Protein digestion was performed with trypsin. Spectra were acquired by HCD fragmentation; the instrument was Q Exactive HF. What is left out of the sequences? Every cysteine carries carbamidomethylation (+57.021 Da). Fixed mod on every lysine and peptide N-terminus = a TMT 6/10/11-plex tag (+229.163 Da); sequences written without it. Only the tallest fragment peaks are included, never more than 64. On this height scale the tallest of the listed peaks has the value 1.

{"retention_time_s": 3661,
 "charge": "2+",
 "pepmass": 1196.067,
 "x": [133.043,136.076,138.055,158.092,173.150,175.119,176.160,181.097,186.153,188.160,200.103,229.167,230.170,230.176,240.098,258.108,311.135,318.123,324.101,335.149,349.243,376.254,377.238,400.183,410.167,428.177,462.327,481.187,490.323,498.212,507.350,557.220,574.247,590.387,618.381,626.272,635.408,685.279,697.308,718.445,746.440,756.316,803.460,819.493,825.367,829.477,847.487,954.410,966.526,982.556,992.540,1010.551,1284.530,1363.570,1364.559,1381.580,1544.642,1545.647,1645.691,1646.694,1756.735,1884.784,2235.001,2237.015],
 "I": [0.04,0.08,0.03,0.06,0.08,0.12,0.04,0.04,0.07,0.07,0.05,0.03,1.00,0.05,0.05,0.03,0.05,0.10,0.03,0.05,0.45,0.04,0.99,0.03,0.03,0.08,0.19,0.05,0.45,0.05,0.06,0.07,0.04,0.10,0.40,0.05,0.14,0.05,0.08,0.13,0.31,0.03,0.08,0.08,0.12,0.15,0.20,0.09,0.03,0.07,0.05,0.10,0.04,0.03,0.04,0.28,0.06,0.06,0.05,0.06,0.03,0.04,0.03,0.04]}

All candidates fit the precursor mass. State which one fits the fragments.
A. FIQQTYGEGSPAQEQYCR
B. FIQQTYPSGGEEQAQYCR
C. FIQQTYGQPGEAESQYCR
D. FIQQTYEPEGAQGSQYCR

(B)
In terms of matched b and y ions, the counts are 14 for A, 17 for B, 13 for C and 13 for D.

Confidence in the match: almost certain, 99%
Fragment annotation: immonium C(cam) = 133.04, immonium Y = 136.08, y1-NH3 = 158.09, y1 = 175.12, int QA = 200.10, intact tag = 230.17, int EQ-H2O = 240.10, int EQ = 258.11, y2-NH3 = 318.12, int YC = 324.10, y2 = 335.15, a1 = 349.24, b1 = 377.24, int PSGGE = 428.18, a2 = 462.33, y3-NH3 = 481.19, b2 = 490.32, y3 = 498.21, int PSGGEE = 557.22, a3 = 590.39, b3 = 618.38, y4 = 626.27, y5 = 697.31, a4 = 718.45, b4 = 746.44, a5 = 819.49, y6 = 825.37, b5-H2O = 829.48, b5 = 847.49, y7 = 954.41, a6 = 982.56, b6-H2O = 992.54, b6 = 1010.55, y11 = 1284.53, y12-H2O = 1363.57, y12-NH3 = 1364.56, y12 = 1381.58, y13 = 1544.64, y13 isotope = 1545.65, y14 = 1645.69, y14 isotope = 1646.69, y15-NH3 = 1756.74, y16-NH3 = 1884.78